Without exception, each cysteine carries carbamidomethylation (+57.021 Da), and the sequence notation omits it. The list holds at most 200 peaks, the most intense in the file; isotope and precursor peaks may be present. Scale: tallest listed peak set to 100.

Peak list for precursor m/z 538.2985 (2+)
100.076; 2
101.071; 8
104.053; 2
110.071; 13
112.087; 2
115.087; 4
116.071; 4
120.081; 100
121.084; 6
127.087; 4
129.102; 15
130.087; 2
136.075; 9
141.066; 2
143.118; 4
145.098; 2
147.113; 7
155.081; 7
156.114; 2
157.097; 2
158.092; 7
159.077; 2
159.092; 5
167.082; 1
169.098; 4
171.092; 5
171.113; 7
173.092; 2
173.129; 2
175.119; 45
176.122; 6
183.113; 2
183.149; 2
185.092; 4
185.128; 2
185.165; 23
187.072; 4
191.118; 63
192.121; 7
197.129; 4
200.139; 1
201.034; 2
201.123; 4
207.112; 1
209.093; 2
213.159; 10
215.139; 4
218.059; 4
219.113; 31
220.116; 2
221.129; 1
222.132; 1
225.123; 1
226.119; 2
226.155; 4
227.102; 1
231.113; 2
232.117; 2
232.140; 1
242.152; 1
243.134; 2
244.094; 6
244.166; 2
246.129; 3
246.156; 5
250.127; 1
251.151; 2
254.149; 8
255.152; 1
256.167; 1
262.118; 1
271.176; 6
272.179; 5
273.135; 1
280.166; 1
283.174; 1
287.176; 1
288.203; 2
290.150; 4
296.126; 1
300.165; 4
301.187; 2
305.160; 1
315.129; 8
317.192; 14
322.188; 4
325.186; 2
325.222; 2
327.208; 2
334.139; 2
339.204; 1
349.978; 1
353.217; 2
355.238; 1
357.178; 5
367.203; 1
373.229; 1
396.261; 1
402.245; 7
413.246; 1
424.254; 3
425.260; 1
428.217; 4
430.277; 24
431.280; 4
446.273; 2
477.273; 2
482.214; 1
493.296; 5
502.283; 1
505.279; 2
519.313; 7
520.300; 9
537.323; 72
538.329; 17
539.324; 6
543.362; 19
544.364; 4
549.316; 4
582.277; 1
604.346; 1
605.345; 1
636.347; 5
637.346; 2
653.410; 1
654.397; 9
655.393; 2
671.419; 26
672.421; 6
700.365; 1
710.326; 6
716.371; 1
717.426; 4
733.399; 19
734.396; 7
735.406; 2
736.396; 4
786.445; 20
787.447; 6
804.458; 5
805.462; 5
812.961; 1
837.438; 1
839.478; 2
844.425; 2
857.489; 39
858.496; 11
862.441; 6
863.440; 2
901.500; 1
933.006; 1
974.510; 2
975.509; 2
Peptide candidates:
* AFADQLIAAR, 0.99
PTMs: none
Formula: C48H78N14O14
Monoisotopic mass: 1074.5822 Da
Bond coverage: 8 of 9
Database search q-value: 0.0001
Species: Neurospora crassa
Precursor neutral mass: 1074.582 Da
Order taken from the database: A1-F2
Identified fragments: 175.119: y1, 246.156: y2, 317.192: y3, 430.277: y4, 543.362: y5, 671.419: y6, 786.445: y7, 857.489: y8, 219.113: b2, 290.150: b3, 158.092: y1-NH3, 300.165: y3-NH3, 413.246: y4-NH3, 654.397: y6-NH3, 839.478: y8-H2O, 191.118: a2, 159.077: internal-AD-CO, 185.128: internal-IA, 187.072: internal-AD, 242.152: internal-QL, 244.094: internal-DQ, 256.167: internal-IAA, 315.129: internal-ADQ, 334.139: internal-FAD, 357.178: internal-DQL, 428.217: internal-ADQL, 101.071: imm Q, 112.087: imm R-NH3, 120.081: imm F, 121.084: imm F M+1, 176.122: y1 M+1, 192.121: a2 M+1, 220.116: b2 M+1, 431.280: y4 M+1, 544.364: y5 M+1, 672.421: y6 M+1, 787.447: y7 M+1, 858.496: y8 M+1

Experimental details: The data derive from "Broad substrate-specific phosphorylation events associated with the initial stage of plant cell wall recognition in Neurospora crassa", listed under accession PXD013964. The sample was sourced from Neurospora crassa. Protease for the digest: trypsin. Instrument used: Q Exactive.